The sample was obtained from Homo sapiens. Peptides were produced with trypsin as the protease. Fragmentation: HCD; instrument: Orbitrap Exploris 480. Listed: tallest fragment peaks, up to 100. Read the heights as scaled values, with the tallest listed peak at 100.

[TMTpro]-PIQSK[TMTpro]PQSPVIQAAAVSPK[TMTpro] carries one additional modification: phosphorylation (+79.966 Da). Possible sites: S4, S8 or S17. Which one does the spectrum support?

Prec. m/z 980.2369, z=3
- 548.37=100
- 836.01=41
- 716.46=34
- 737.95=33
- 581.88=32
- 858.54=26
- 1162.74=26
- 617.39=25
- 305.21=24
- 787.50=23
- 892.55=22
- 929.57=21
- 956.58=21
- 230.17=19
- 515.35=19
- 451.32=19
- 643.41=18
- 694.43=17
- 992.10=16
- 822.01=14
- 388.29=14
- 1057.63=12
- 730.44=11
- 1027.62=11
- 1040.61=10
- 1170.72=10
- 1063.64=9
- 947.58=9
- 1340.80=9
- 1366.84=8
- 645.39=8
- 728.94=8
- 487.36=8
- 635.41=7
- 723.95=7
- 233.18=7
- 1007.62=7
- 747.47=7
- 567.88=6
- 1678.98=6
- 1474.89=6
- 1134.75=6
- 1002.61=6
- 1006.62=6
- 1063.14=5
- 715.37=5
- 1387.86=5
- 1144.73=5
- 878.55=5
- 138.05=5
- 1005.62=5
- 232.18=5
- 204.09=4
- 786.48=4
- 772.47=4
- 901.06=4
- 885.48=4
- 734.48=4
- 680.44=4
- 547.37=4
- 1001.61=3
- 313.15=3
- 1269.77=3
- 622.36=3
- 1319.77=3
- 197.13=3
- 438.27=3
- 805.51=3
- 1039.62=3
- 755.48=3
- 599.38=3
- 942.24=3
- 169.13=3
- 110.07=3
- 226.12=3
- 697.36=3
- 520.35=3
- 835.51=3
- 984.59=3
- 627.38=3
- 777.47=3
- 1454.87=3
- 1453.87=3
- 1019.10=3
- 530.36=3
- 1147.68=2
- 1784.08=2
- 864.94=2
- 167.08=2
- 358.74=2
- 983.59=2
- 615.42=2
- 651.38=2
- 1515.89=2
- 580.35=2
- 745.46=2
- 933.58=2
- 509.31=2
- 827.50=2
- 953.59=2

Compatible with b8(2+) at 737.95, b10(2+) at 836.01 and b11(2+) at 892.55: S17. Not compatible: S8. The assignment to S17 agrees with b5(2+) at 581.88, b8(2+) at 737.95 and b10(2+) at 836.01, while the assignment to S4 does not. The modification is assigned to S17: [TMTpro]-PIQSK[TMTpro]PQSPVIQAAAVS[Phospho]PK[TMTpro].

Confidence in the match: 99%
Annotated peaks:
| m/z | ion |
|---|---|
| 169.13 | internal-PV-28 |
| 197.13 | internal-PV |
| 226.12 | internal-PQ |
| 305.21 | cleaved tag |
| 313.15 | internal-PQS |
| 358.74 | y4-98(2+) |
| 438.27 | internal-PVIQ |
| 451.32 | y1 |
| 487.36 | a2 |
| 515.35 | b2 |
| 530.36 | y2-18 |
| 548.37 | y2 |
| 580.35 | internal-PVIQAA |
| 581.88 | b5(2+) |
| 617.39 | y3-98 |
| 622.36 | internal-PQSPVI |
| 643.41 | b3 |
| 694.43 | b7(2+) |
| 697.36 | y3-18 |
| 715.37 | y3 |
| 716.46 | y4-98 |
| 728.94 | b8-18(2+) |
| 730.44 | b4 |
| 737.95 | b8(2+) |
| 745.46 | internal-QSK[TMTpro]P |
| 777.47 | b9-18(2+) |
| 787.50 | y5-98 |
| 836.01 | b10(2+) |
| 858.54 | y6-98 |
| 885.48 | y5 |
| 892.55 | b11(2+) |
| 929.57 | y7-98 |
| 947.58 | p-98(3+) |
| 956.58 | b12(2+) |
| 983.59 | b13-17(2+) |
| 992.10 | b13(2+) |
| 1019.10 | b14-17(2+) |
| 1027.62 | b14(2+) |
| 1057.63 | y8-98 |
| 1063.14 | b15(2+) |
| 1063.64 | b15(2+)+i |
| 1134.75 | a5 |
| 1144.73 | b5-18 |
| 1162.74 | b5 |
| 1170.72 | y9-98 |
| 1366.84 | y11-98 |
| 1387.86 | b7 |
| 1453.87 | y12-98 |
| 1454.87 | y12-98+i |
| 1474.89 | b8 |
| 1678.98 | y14-98 |
| 1784.08 | b11 |